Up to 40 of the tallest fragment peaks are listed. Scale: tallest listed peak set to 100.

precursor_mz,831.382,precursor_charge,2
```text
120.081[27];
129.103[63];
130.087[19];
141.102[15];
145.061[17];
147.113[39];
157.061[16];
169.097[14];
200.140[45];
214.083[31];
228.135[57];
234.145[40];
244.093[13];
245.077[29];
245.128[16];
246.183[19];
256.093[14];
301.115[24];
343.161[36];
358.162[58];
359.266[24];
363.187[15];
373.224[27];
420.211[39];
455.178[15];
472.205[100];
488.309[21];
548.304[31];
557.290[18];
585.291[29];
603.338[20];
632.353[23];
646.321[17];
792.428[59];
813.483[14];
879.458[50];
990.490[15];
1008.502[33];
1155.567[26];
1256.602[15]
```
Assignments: 147.11 y1, 234.15 y2, 363.19 y3, 420.21 y4, 548.30 y5, 792.43 y7, 879.46 y8, 1008.50 y9, 1155.57 y10, 145.06 b2, 129.10 y1-H2O, 130.09 y1-NH3, 990.49 y9-H2O, 214.08 b3-H2O, 301.12 b4-H2O, 245.13 int. PF, 373.22 int. PFK, 646.32 int. PFKGES, 120.08 imm. F
Leading candidate: GSSSSTFESPFKGESK (99%)
Mods: none
Formula: C71H108N18O28
Calculated mass: 1660.7580 Da
Intensity explained: 50%
Cleavages seen: 10 of 15
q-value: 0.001
Organism: Neurospora crassa
Specificity: one end was not made by the enzyme
Order not shown by the fragments: G1-S2, S3-T6, P10-F11

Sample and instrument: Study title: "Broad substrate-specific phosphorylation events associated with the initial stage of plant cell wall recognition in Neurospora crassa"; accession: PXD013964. The sample under study is from Neurospora crassa. The sample: strain: FGSC 2489; genotype: wild type; medium: Vogel's salts, pre-grown on 2% sucrose; treatment: cellobiose; dose: 0.5%; time: 2 minute. Proteins were digested with trypsin. Run on Q Exactive.